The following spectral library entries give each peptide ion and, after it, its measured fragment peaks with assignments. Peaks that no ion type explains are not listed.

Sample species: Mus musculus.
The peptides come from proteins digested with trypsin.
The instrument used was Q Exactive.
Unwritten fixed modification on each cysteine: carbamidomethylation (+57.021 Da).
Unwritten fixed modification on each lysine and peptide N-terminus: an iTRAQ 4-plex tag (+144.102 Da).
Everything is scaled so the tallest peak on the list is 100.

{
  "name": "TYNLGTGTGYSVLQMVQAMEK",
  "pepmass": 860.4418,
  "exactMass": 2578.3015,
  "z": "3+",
  "x": [291.215, 622.335, 551.298, 636.348, 136.076, 523.263, 420.257, 750.393, 849.463, 1009.508, 1241.591, 693.369, 733.368, 980.503, 242.150, 794.417, 608.353, 851.439, 952.484, 402.246, 991.495, 1108.562, 145.109, 776.408, 732.384, 1172.572, 934.476, 1259.602, 1091.537, 359.174, 228.134, 1340.662, 1221.648, 299.171, 833.430, 246.157, 101.071, 409.221, 373.191, 260.106, 495.270, 1144.571, 366.694, 200.103],
  "i": [100.0, 81.8, 76.8, 75.2, 73.5, 72.0, 57.2, 54.3, 52.4, 49.5, 46.9, 46.8, 44.3, 37.9, 34.1, 32.3, 30.8, 27.2, 26.0, 23.7, 19.9, 19.0, 17.7, 17.5, 17.5, 16.9, 16.8, 16.7, 13.5, 12.9, 12.5, 11.2, 11.2, 11.1, 11.1, 10.6, 10.5, 10.2, 8.8, 8.7, 8.5, 7.0, 6.9, 6.5],
  "ion": ["y1", "y4", "y3", "b4", "Imm-Y", "b3", "y2", "y5", "y6", "b9", "b11-H2O", "b5", "y5-NH3", "y7", "int. LQ", "b6", "a4", "b7", "b8", "y2-H2O", "b9-H2O", "y8", "cleaved tag", "b6-H2O", "y5-H2O", "b10", "b8-H2O", "b11", "y8-NH3", "int. QMV", "int. NL", "b12-H2O", "y9", "int. VQA", "b7-H2O", "b1", "Imm-Q", "b2", "int. LQM", "int. QM", "a3", "a10", "y5-H2O^2+", "int. QA"]
}
How sure: 0.99